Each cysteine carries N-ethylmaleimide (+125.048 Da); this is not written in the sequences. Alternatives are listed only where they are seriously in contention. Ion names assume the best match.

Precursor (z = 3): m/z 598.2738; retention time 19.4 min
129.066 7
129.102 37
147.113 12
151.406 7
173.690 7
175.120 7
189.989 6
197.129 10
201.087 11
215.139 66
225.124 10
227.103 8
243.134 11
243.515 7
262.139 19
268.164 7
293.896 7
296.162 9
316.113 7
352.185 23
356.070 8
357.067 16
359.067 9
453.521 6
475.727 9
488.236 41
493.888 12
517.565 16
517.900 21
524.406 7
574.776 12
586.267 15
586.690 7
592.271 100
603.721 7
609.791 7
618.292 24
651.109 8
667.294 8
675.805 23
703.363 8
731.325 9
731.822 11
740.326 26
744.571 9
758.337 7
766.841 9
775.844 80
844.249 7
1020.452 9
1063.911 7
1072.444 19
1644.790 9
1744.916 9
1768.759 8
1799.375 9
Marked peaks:
- 147.113: y1
- 262.139: y2
- 488.236: y4
- 703.363: y6
- 352.185: y6++
- 1020.452: y9
- 574.776: y10++
- 618.292: y11++
- 675.805: y12++
- 740.326: y13++
- 493.888: y13+++
- 775.844: y14++
- 517.565: y14+++
- 243.134: b2
- 129.102: y1-H2O
- 667.294: y12-NH3++
- 731.325: y13-H2O++
- 766.841: y14-H2O++
- 225.124: b2-H2O
- 296.162: b3-H2O
- 1072.444: b10-H2O
- 215.139: a2
- 592.271: precursor-H2O+++
- 201.087: internal AE
- 227.103: internal PE
- 316.113: internal AED
- 517.900: y14+++ 13C
- 731.822: y13-H2O++ 13C
Plausible peptides:
1. ELAEDSKDSDSKPEDK, secure
Modifications: none; Elemental formula: C72H117N19O34; Calculated monoisotopic mass: 1791.8010 Da; Intensity explained: 74%; Bond coverage: 10 of 15; Stretches of unproven order: E1-L2, D8-D10, S11-K12, P13-E14

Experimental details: The sample is from Drosophila melanogaster. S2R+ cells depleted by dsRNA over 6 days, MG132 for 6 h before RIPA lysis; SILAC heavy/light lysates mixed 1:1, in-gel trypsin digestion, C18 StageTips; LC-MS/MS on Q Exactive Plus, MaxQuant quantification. Recorded for this sample: strain: S2R+; material: cells; genotype: control knockdown (lacZ dsRNA). Protease used: trypsin. Precursors were fragmented using HCD; instrument: Q Exactive Plus.